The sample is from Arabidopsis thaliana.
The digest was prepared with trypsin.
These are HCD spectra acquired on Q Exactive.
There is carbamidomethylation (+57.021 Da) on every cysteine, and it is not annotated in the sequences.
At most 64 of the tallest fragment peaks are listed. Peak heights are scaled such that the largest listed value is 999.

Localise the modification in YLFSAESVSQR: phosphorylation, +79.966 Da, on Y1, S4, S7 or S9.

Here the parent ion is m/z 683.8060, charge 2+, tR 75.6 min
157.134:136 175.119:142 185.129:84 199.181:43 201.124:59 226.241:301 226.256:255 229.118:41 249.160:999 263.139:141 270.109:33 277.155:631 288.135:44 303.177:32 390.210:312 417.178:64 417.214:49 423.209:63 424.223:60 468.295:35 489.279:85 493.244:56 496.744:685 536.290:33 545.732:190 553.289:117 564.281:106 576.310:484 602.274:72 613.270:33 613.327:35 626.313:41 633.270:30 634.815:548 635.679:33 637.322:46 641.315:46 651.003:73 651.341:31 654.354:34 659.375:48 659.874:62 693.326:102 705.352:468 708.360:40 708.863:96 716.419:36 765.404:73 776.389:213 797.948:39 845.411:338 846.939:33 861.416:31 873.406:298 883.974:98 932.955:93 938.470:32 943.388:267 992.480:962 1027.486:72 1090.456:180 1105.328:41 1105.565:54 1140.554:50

S4 fits b2 at 277.155, y9++ at 545.732 and y8 at 943.388; the alternative, Y1, fails to. For y5 at 576.310, y6 at 705.352 and y7 at 776.389, S4 gives a match and placement on S7 gives none. Evidence: y3 at 390.210, y5 at 576.310 and y6 at 705.352. Fits S4. Does not fit S9. Site = S4; peptide = YLFS[Phospho]AESVSQR.

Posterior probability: 99%
Fragment ions: [(175.12, "y1"), (249.16, "a2"), (277.16, "b2"), (303.18, "y2"), (390.21, "y3"), (423.21, "y8-H3PO4++"), (424.22, "b3"), (489.28, "y4"), (493.24, "b4-H3PO4"), (496.74, "y9-H3PO4++"), (545.73, "y9++"), (553.29, "y10-H3PO4++"), (564.28, "b5-H3PO4"), (576.31, "y5"), (602.27, "y10++"), (634.82, "p-H3PO4++"), (693.33, "b6-H3PO4"), (705.35, "y6"), (776.39, "y7"), (845.41, "y8-H3PO4"), (943.39, "y8"), (992.48, "y9-H3PO4"), (1090.46, "y9"), (1105.57, "y10-H3PO4")]